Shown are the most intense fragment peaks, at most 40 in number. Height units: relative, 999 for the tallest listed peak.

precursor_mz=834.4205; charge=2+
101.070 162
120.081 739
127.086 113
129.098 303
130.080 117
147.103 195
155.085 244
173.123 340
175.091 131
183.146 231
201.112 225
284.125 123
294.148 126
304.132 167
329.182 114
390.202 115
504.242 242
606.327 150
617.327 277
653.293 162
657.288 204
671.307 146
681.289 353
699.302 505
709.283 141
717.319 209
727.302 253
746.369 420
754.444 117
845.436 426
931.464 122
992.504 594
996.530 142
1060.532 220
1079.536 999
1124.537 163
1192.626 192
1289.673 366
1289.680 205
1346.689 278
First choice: SSFGPLSFVELNNEK
Certainty: 99%
Monoisotopic mass: 1666.8203 Da
Matched intensity: 48%
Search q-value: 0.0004
Termini: one end was not made by the enzyme
Stretches of unproven order: S1-F3, N13-K15
Marked peaks: [(120.081, "imm(F)"), (294.148, "a3"), (304.132, "b3-H2O"), (390.202, "y3"), (504.242, "y4"), (617.327, "y5"), (746.369, "y6"), (845.436, "y7"), (992.504, "y8"), (1079.536, "y9"), (1192.626, "y10"), (1289.673, "y11"), (1346.689, "y12")]

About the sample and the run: The protease here was trypsin.